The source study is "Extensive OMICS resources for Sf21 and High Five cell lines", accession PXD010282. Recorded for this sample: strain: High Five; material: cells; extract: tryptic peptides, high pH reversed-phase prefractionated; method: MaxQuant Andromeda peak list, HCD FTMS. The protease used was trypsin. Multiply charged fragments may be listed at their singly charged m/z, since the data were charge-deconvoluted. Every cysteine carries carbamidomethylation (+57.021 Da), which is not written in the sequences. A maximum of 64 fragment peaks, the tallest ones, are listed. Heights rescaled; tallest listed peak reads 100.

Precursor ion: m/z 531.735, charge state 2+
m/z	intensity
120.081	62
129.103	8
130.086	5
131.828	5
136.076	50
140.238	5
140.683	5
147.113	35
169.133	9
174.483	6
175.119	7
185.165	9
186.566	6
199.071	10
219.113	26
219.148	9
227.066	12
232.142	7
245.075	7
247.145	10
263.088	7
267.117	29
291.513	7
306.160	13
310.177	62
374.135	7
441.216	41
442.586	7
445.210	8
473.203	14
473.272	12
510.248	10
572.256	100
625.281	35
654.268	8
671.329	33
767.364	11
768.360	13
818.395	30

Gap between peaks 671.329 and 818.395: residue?
The peaks are 147.066 apart, matching phenylalanine (F) with residue mass 147.068.

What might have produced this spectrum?
- EDFVMMYK (0.99)

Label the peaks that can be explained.
572.256 y4, 120.081 imm. F, 310.177 y2, 136.076 imm. Y, 441.216 y3, 147.113 y1, 671.329 y5, 818.395 y6, 473.203 b4-H2O, 227.066 b2-H2O, 247.145 internal FV, 219.148 internal FV-CO, 129.103 y1-H2O, 263.088 internal MM, 374.135 b3-H2O, 245.075 b2, 130.086 y1-NH3

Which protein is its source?
Nudix hydrolase 8-like (LOC113492133, A0A7E5VAE3, Trichoplusia ni), residues 104 to 111.

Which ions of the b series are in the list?
b2.

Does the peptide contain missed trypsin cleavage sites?
Missed sites: 0.

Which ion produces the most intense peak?
The peak at m/z 572.256 comes from y4, that is, the last 4 residues (MMYK), charge 1+.